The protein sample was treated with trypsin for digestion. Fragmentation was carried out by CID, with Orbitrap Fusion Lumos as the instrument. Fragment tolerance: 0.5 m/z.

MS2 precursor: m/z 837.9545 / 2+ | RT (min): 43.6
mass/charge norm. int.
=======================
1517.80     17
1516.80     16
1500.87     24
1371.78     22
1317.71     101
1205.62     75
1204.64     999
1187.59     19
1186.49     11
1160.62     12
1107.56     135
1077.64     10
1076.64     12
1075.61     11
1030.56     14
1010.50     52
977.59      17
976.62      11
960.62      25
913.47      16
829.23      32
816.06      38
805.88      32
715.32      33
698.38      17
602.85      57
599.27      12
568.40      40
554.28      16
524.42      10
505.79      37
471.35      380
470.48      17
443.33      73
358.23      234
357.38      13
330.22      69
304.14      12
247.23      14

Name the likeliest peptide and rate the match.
{"(tmt)-QLPPPPTPANEER": "almost certain"}

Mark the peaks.
y2 at 304.14, y6 at 715.32, y9 at 1010.50, y9++ at 505.79, y10 at 1107.56, y11 at 1204.64, y11++ at 602.85, y12 at 1317.71, b1 at 358.23, b2 at 471.35, b3 at 568.40, b7 at 960.62, b11 at 1371.78, b12 at 1500.87, a1 at 330.22, a2 at 443.33, y11 isotope at 1205.62

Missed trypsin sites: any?
Missed cleavages: none.

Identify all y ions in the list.
y2, y6, y9, y10, y11 and y12.

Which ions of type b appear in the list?
b1, b2, b3, b7, b11 and b12.